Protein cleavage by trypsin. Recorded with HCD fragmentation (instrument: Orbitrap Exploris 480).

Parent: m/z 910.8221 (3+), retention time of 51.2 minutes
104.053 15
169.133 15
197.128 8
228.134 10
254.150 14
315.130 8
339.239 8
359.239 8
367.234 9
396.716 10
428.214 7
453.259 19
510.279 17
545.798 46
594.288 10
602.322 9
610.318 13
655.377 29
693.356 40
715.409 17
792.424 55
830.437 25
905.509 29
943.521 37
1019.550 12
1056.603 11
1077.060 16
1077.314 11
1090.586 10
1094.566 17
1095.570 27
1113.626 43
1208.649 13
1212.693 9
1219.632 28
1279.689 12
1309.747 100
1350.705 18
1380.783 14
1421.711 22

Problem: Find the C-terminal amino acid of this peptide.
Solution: Arginine, written R.

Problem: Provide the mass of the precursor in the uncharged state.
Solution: It is 2729.444 Da, since (m/z − 1.00728) × 3 gives that value.

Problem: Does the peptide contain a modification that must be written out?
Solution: No, none.

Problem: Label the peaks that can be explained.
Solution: 104.05 imm M, 169.13 int. PV-CO, 197.13 int. PV, 228.13 int. LN, 254.15 int. PVG, 315.13 int. NAE, 359.24 y3, 367.23 int. PVGI, 396.72 b7++, 428.21 int. LNAE, 453.26 b8++, 510.28 b9++, 545.80 b10++, 594.29 b5, 602.32 y5, 610.32 b11++, 655.38 y12++, 693.36 b6, 715.41 y6, 792.42 b7, 830.44 y7, 905.51 b8, 943.52 y8, 1019.55 b9, 1056.60 y9, 1090.59 b10, 1113.63 y10, 1212.69 y11, 1219.63 b11, 1309.75 y12, 1380.78 y13, 1421.71 b13

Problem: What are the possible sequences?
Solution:
  HIDDLVVLNAEMAPVGIIDLQDLAR [0.99]

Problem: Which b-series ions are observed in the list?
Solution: b5, b6, b7, b8, b9, b10, b11 and b13.

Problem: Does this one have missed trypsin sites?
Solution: No, none.

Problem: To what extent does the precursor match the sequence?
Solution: Theory gives m/z 910.8213; the error is then +0.8 ppm.